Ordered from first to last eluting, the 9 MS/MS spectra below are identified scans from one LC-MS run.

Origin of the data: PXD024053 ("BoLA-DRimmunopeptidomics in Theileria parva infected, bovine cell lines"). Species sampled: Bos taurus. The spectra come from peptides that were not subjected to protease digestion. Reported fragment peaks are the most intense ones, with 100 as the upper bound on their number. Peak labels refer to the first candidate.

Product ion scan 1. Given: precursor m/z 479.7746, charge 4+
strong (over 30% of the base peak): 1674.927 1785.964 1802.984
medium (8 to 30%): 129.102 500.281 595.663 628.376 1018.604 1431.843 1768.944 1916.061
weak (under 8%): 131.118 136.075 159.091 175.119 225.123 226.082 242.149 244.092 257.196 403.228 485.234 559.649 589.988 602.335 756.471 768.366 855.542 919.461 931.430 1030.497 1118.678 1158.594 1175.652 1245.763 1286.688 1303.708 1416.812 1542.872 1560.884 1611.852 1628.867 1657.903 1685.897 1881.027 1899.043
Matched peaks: 175.119 (y1), 403.228 (y3), 500.281 (y4), 628.376 (y5), 756.471 (y6), 855.542 (y7), 1018.604 (y8), 1245.763 (y10), 1431.843 (y11), 1560.884 (y12), 1674.927 (y13), 1802.984 (y14), 242.149 (b2), 485.234 (b4), 1542.872 (y12-H2O), 1657.903 (y13-NH3), 1785.964 (y14-NH3), 225.123 (b2-NH3), 1916.061 (prec), 226.082 (int NE-H2O), 244.092 (int NE), 257.196 (int KK), 136.075 (immonium Y), 159.091 (immonium W)
Matches:
1. IQNEWKVYVKKPLDR	confident
Error: +0.7 ppm | Bond coverage: 12 of 14 | Residues the ladder does not order: K6-V7, L13-D14

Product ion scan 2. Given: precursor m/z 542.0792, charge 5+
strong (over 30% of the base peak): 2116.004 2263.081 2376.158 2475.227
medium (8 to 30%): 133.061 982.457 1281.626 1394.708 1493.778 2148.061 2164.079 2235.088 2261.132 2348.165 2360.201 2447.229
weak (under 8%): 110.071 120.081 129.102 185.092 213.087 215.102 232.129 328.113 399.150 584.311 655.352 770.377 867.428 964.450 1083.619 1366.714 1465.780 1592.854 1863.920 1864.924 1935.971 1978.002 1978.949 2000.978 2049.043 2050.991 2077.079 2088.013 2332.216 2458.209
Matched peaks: 133.061 (y1), 232.129 (y2), 213.087 (b2), 328.113 (b3), 399.150 (b4), 867.428 (b8), 982.457 (b9), 1978.949 (b16), 2116.004 (b17), 2263.081 (b18), 2376.158 (b19), 2475.227 (b20), 215.102 (y2-NH3), 964.450 (b9-H2O), 2458.209 (b20-NH3), 185.092 (a2), 2088.013 (a17), 2235.088 (a18), 2348.165 (a19), 2447.229 (a20), 584.311 (int PSRKD), 110.071 (immonium H), 120.081 (immonium F)
Matches:
1. DPDAPSRKDPKYREWHHFLVVN	confident
Error: +4.9 ppm | Bond coverage: 11 of 21 | Residues the ladder does not order: D1-P2, P5-K8, P10-H16

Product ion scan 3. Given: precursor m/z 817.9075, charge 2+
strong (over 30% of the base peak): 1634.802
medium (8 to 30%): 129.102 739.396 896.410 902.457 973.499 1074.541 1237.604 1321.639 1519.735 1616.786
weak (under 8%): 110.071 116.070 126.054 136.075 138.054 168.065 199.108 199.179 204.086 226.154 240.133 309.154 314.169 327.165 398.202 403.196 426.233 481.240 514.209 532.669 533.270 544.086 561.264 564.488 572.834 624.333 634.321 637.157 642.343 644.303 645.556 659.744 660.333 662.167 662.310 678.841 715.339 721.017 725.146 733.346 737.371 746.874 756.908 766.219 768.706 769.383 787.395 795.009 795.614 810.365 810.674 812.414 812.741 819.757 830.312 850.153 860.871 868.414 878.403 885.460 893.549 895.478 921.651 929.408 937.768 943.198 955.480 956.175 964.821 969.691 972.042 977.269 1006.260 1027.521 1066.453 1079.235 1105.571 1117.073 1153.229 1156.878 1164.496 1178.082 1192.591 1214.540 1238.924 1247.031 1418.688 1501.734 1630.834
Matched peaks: 116.070 (y1), 314.169 (y3), 642.343 (y6), 739.396 (y7), 902.457 (y8), 973.499 (y9), 1074.541 (y10), 1237.604 (y11), 240.133 (b2), 327.165 (b3), 398.202 (b4), 561.264 (b5), 662.310 (b6), 733.346 (b7), 896.410 (b8), 1192.591 (b11), 1321.639 (b12), 1418.688 (b13), 1519.735 (b14), 199.108 (y2-H2O), 624.333 (y6-H2O), 955.480 (y9-H2O), 309.154 (b3-H2O), 644.303 (b6-H2O), 715.339 (b7-H2O), 878.403 (b8-H2O), 1501.734 (b14-H2O), 533.270 (a5), 868.414 (a8), 1634.802 (prec), 226.154 (int PK), 426.233 (int PKAE), 136.075 (immonium Y)
Matches:
1. [-17.0265]-QKSAYTAYPKAEPTP	confident
Error: +1.0 ppm | Bond coverage: 12 of 14 | Residues the ladder does not order: Q1-K2, K10-A11

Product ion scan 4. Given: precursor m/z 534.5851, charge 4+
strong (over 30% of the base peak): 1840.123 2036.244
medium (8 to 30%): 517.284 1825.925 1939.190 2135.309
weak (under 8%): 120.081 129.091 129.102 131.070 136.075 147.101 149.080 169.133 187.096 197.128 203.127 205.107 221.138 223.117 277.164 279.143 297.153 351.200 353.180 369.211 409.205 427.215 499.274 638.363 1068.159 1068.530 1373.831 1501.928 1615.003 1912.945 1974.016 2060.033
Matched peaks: 1373.831 (y11), 1501.928 (y12), 1615.003 (y13), 1840.123 (y15), 1939.190 (y16), 2036.244 (y17), 197.128 (b2), 169.133 (a2), 1068.159 (prec 2+), 2135.309 (prec), 120.081 (immonium F)
Matches:
1. VPVPQLKSFQKIQVRLVR	probable
Error: +0.5 ppm | Bond coverage: 6 of 17 | Residues the ladder does not order: P4-Q5, S8-R18

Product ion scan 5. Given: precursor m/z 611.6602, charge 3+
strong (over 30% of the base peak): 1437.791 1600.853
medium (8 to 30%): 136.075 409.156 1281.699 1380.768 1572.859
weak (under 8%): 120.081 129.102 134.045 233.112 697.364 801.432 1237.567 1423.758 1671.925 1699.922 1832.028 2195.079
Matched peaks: 134.045 (y1), 233.112 (y2), 697.364 (b7), 1281.699 (b12), 1380.768 (b13), 1437.791 (b14), 1600.853 (b15), 1699.922 (b16), 1572.859 (a15), 1671.925 (a16), 120.081 (immonium F), 136.075 (immonium Y)
Matches:
1. SRPGLGEPRFIAVGYVD	probable
Error: +0.4 ppm | Bond coverage: 6 of 16 | Residues the ladder does not order: S1-E7, P8-A12

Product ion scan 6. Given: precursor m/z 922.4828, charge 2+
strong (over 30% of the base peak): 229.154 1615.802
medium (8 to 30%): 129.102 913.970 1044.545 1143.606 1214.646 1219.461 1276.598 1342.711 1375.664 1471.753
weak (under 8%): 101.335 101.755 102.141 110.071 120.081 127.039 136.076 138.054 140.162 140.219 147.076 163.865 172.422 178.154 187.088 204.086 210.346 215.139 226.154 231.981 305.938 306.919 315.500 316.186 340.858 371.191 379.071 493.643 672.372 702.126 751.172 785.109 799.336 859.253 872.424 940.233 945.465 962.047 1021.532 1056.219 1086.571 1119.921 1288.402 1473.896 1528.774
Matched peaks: 229.154 (y2), 316.186 (y3), 945.465 (b9), 1044.545 (b10), 1143.606 (b11), 1214.646 (b12), 1342.711 (b13), 1471.753 (b14), 1528.774 (b15), 1615.802 (b16), 913.970 (prec-NH3 2+), 136.076 (immonium Y)
Matches:
1. GRPALAYESVVAQEGSPI	probable
Error: +1.9 ppm | Bond coverage: 8 of 17 | Residues the ladder does not order: G1-S9, P17-I18

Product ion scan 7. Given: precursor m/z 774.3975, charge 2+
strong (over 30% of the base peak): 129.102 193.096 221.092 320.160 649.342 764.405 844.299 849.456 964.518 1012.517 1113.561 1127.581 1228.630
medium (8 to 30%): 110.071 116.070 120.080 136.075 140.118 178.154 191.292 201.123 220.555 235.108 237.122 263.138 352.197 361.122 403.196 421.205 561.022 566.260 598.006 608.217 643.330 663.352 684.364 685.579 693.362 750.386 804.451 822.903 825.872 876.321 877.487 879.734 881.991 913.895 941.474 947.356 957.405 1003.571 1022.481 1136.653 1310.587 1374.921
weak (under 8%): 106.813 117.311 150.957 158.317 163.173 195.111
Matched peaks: 116.070 (y1), 352.197 (y3), 693.362 (y6), 764.405 (y7), 877.487 (y8), 964.518 (y9), 1127.581 (y10), 1228.630 (y11), 221.092 (b2), 320.160 (b3), 421.205 (b4), 403.196 (b4-H2O), 566.260 (b5-H2O), 193.096 (a2), 201.123 (int VT), 263.138 (int YV), 110.071 (immonium H), 136.075 (immonium Y)
Matches:
1. GYVTYSIANLNHVP	confident
Error: +1.6 ppm | Bond coverage: 9 of 13 | Residues the ladder does not order: G1-Y2, N9-N11, H12-V13

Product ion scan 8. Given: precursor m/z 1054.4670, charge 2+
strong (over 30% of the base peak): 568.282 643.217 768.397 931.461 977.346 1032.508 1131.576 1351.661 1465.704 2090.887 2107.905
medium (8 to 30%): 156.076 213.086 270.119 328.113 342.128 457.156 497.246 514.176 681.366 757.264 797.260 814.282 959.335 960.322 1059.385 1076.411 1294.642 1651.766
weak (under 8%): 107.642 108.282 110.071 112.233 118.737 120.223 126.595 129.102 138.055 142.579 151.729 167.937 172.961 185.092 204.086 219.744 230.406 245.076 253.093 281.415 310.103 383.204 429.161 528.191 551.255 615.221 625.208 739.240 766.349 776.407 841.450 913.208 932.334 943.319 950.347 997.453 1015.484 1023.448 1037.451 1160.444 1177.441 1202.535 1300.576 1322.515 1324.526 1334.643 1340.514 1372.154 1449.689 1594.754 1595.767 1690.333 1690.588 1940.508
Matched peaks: 156.076 (y1), 270.119 (y2), 383.204 (y3), 497.246 (y4), 568.282 (y5), 681.366 (y6), 768.397 (y7), 931.461 (y8), 1032.508 (y9), 1131.576 (y10), 1294.642 (y11), 1351.661 (y12), 1465.704 (y13), 1594.754 (y14), 1651.766 (y15), 213.086 (b2), 328.113 (b3), 457.156 (b4), 514.176 (b5), 643.217 (b6), 757.264 (b7), 814.282 (b8), 977.346 (b9), 1076.411 (b10), 1340.514 (b12), 253.093 (y2-NH3), 551.255 (y5-NH3), 1015.484 (y9-NH3), 1334.643 (y12-NH3), 310.103 (b3-H2O), 625.208 (b6-H2O), 797.260 (b8-NH3), 959.335 (b9-H2O), 960.322 (b9-NH3), 1059.385 (b10-NH3), 1160.444 (b11-NH3), 1322.515 (b12-H2O), 185.092 (a2), 429.161 (a4), 615.221 (a6), 2107.905 (prec), 245.076 (int DE), 342.128 (int PDE), 528.191 (int PDEGE), 110.071 (immonium H), 1595.767 (y14 iso1)
Matches:
1. DPDEGENGYVTYSIANLNH	confident
Error: +3.0 ppm | Bond coverage: 17 of 18 | Residues the ladder does not order: D1-P2

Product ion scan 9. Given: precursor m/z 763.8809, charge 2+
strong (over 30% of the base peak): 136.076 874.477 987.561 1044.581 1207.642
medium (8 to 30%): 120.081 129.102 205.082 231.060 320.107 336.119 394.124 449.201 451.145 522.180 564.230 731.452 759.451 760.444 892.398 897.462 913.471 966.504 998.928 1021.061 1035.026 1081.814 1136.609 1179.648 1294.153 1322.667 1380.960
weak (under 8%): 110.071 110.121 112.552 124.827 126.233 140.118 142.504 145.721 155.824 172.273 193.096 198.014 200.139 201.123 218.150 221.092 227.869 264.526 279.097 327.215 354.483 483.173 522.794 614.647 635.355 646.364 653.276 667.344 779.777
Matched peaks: 205.082 (y2), 320.107 (y3), 483.173 (y4), 653.276 (y6), 327.215 (b3), 646.364 (b6), 759.451 (b7), 874.477 (b8), 987.561 (b9), 1044.581 (b10), 522.794 (b10 2+), 1207.642 (b11), 1322.667 (b12), 522.180 (y5-H2O), 731.452 (a7), 1179.648 (a11), 193.096 (int GY-CO), 221.092 (int GY), 231.060 (int DD), 279.097 (int YD), 336.119 (int GYD), 394.124 (int YDD), 449.201 (int DLGY), 451.145 (int GYDD), 120.081 (immonium F), 136.076 (immonium Y)
Matches:
1. AVRFTALDLGYDDA	confident
Error: +3.9 ppm | Bond coverage: 8 of 13 | Residues the ladder does not order: A1-R3, F4-A6, D13-A14